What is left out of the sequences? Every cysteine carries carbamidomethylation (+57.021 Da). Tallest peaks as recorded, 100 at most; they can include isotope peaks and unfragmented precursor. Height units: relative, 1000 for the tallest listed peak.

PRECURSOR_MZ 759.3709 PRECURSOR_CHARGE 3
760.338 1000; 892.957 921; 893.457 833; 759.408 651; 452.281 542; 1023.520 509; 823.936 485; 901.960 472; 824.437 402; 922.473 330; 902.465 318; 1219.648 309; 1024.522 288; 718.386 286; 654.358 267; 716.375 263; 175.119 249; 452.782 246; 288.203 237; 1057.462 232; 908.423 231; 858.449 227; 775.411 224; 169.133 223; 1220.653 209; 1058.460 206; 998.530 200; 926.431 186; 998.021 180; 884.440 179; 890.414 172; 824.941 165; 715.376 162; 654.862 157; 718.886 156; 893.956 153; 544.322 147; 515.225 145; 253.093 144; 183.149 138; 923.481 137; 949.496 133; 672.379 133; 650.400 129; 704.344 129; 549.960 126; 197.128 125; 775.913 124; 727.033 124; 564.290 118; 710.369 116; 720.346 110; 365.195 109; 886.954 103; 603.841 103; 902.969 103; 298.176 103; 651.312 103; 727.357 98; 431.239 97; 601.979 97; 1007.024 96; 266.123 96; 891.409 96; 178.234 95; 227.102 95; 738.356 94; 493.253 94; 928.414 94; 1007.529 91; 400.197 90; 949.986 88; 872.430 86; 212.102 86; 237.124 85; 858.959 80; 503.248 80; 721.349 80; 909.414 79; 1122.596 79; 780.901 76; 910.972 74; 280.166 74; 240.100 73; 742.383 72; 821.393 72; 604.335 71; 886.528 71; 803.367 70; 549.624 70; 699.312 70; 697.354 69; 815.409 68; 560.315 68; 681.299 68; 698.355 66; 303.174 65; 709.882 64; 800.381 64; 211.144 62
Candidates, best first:
- VYHDPSTQEPVTYSQLQQR (0.99)
Modified residues: none; Molecular formula: C99H150N28O34; Calculated monoisotopic mass: 2275.0869 Da; Precursor mass error: +1.7 ppm; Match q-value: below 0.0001; From protein: Plectin (Plec, Q9QXS1); Protein positions: 3324-3342; Organism: Mus musculus; Order not shown by the fragments: V1-H3, P5-S6, T7-Q8, Y13-S14
Marked peaks:
y1	175.119
int PVT-H2O	280.166
int PVT	298.176
y2	303.174
b3	400.197
y3	431.239
b4	515.225
y4	544.322
y5	672.379
b6-H2O	681.299
b6	699.312
y6-NH3	742.383
y13-NH3++	780.901
y15-H2O++	872.430
y7	922.473
y7 13C	923.481
b8	928.414
y8	1023.520
y8 13C	1024.522
b9	1057.462
b9 13C	1058.460
y9	1122.596
y10	1219.648
y10 13C	1220.653

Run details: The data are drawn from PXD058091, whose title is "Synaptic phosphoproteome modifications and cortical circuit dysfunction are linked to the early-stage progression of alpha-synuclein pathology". Taxon: Mus musculus. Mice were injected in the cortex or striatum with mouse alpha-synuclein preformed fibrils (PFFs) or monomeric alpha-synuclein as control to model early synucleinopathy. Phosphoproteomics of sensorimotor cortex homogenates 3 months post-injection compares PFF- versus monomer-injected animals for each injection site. The sample: strain: C57; material: sensorimotor cortex homogenate; treatment: monomeric alpha-synuclein (control); time: 3 months post-injection; extract: phosphopeptide enrichment (PolyMAC). Enzyme: trypsin. How were the spectra acquired? On Orbitrap Fusion Lumos, using HCD.